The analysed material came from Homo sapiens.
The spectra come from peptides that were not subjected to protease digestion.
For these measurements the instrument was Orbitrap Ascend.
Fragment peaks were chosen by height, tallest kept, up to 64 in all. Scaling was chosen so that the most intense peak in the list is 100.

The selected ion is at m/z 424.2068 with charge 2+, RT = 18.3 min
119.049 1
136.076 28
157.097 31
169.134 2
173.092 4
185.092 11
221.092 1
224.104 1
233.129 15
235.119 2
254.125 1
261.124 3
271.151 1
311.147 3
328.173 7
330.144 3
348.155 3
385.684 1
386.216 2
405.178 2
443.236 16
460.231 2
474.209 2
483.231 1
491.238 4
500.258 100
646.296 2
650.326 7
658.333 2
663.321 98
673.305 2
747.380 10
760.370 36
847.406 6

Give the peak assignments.
500.258 y6 | 663.321 y7 | 760.370 y8 | 157.097 a2 | 136.076 imm Y | 443.236 y5 | 233.129 int(PY-CO) | 185.092 b2 | 328.173 int(GGGR) | 847.406 precursor | 173.092 y2 | 330.144 b3-H2O | 261.124 int(PY) | 348.155 b3 | 386.216 y4 | 405.178 b4 | 646.296 y7-NH3 | 483.231 y6-NH3 | 221.092 int(YG) | 271.151 int(GGR)

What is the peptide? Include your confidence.
SPYGGGRPG 99%

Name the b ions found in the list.
b2, b3 and b4.

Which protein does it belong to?
Small ribosomal subunit protein uS4 (RPS9, P46781), residues 163 to 171.